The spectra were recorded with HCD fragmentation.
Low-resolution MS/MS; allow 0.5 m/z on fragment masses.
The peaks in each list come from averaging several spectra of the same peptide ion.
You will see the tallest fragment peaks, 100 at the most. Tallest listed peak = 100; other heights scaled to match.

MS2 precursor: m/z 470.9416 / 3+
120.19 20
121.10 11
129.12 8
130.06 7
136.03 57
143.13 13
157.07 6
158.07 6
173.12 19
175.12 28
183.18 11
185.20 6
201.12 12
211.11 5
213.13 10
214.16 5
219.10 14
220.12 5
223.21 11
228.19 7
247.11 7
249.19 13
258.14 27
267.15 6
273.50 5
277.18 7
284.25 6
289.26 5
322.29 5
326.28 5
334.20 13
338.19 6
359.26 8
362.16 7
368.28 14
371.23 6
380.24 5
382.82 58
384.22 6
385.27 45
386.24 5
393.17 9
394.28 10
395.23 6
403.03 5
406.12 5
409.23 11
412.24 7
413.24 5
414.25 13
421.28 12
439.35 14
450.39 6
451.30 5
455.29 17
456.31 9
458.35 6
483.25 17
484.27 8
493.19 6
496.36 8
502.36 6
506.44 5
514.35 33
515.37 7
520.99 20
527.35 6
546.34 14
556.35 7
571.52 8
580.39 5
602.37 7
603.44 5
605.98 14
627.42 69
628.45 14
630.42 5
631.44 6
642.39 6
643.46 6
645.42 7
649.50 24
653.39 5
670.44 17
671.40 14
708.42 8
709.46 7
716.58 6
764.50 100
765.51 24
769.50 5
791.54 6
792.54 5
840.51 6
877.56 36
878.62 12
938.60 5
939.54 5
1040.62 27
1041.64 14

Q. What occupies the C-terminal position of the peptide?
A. The residue is arginine (R).

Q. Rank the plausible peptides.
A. {"ISGIYLHIEPLR": 0.99}

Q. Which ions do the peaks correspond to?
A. y1 = 175.12, y3 = 385.27, y4 = 514.35, y5 = 627.42, y6 = 764.50, y6²⁺ = 382.82, y7 = 877.56, y7²⁺ = 439.35, y8 = 1040.62, y8²⁺ = 520.99, y10²⁺ = 605.98, y11²⁺ = 649.50, b2 = 201.12, b3 = 258.14, b4 = 371.23, b7²⁺ = 393.17, y3-NH3 = 368.28, y4-H2O = 496.36, b2-H2O = 183.18, a2 = 173.12, immonium Y = 136.03, y3 13C = 386.24, y4 13C = 515.37, y5 13C = 628.45, y6 13C = 765.51, y7 13C = 878.62, y8 13C = 1041.64